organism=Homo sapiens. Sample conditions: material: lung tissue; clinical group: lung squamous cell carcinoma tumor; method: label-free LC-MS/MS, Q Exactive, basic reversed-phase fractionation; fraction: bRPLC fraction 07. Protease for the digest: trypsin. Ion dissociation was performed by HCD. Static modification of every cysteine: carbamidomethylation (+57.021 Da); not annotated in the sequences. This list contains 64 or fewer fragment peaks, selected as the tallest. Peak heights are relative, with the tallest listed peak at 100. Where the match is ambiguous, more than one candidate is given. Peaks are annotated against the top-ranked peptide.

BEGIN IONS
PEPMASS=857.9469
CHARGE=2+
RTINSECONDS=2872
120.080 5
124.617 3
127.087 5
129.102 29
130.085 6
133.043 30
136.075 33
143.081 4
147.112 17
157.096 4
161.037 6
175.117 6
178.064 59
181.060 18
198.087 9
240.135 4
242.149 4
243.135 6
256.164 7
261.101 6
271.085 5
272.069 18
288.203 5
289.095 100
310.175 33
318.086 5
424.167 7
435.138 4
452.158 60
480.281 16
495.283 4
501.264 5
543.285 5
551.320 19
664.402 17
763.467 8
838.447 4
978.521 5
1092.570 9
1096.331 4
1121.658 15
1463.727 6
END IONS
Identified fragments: b2 = 289.095, b3 = 452.158, imm Y = 136.075, y2 = 310.175, a1 = 133.043, y1-H2O = 129.102, y5 = 551.320, b2-NH3 = 272.069, y6 = 664.402, y1 = 147.112, y4 = 480.281, y7 = 763.467, a3 = 424.167, internal-LAA = 256.164, a2 = 261.101, y1-NH3 = 130.085, b2-H2O = 271.085, internal-VTEK[Carbamyl] = 501.264, internal-AA = 143.081, internal-AAV = 242.149
Candidate peptides: {"CQYVTEK[Carbamyl]VLAAVYK": "firm"}
Mods: carbamylation on K7; Formula: C77H123N19O23S; Monoisotopic mass: 1713.8760 Da; Matched intensity: 69%; Order not fixed by the main ion series: C1-Q2, V4-K7, A11-V12